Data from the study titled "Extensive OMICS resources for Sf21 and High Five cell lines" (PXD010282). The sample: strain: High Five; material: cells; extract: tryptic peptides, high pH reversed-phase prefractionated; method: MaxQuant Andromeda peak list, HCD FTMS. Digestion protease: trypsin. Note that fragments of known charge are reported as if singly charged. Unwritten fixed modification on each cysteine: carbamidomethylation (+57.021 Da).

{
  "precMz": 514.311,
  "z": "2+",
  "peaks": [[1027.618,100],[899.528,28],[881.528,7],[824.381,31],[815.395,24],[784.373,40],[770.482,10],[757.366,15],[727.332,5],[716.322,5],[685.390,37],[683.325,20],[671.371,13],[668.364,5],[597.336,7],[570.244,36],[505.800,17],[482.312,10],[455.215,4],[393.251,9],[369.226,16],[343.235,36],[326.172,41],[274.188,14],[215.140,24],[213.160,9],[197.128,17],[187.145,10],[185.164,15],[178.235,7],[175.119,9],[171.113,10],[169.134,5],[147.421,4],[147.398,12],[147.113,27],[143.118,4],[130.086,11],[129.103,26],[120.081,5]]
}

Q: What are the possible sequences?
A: KENSLLPVK
Assignment confidence: 99%
Competing matches: none in contention

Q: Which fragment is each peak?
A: 147.113 is y1, 343.235 is y3, 770.482 is y7, 899.528 is y8, 685.390 is b6, 129.103 is y1-H2O, 130.086 is y1-NH3, 668.364 is b6-NH3, 505.800 is parent-NH3^2, 1027.618 is parent

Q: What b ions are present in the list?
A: b6.

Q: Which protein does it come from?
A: receptor protein-tyrosine kinase (LOC113508407, A0A7E5X470, Trichoplusia ni), residues 1085 to 1093.

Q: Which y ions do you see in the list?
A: y1, y3, y7 and y8.